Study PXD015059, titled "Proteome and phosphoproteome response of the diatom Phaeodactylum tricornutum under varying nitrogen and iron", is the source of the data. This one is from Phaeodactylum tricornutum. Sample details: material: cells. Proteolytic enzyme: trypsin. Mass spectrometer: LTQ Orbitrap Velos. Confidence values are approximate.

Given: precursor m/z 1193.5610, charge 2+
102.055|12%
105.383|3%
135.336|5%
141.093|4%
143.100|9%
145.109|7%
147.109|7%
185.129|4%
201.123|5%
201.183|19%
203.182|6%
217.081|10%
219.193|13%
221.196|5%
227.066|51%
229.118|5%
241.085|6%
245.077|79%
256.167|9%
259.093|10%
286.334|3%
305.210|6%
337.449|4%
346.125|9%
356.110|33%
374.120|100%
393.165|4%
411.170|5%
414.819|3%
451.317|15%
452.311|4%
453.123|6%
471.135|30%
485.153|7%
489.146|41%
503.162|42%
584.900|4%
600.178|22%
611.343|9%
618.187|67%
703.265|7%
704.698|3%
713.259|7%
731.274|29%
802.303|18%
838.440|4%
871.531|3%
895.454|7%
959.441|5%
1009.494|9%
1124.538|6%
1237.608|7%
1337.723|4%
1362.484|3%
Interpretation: [+42.0106]-SDEEDIAALVIDNGSGM[+15.9949]C[+57.0215]K[+304.2054] - 99%
PTMs: acetylation on the N-terminus, oxidation on M17, carbamidomethylation on C18 and an iTRAQ 8-plex tag on K19
Molecular formula: C90[13C]7H160N25[15N]O39S2
Precursor error: +3.8 ppm
Explained intensity: 77%
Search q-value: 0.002
Ion assignments:
- b3, 374.120
- b2, 245.077
- b5, 618.187
- b2-H2O, 227.066
- b4, 503.162
- internal-DEED, 489.146
- b3-H2O, 356.110
- b6, 731.274
- b5-H2O, 600.178
- b7, 802.303
- y1, 451.317
- a1, 102.055
- a2, 217.081
- internal-EE, 259.093
- a3, 346.125
- y2, 611.343
- internal-IAA, 256.167
- y9-CH4SO, 1237.608
- y6-CH4SO, 895.454
- b6-H2O, 713.259
- b4-H2O, 485.153
- whole tag, 305.210
- internal-DI-CO, 201.123
- internal-DI, 229.118
- y6, 959.441
- y5-CH4SO, 838.440
- internal-IA, 185.129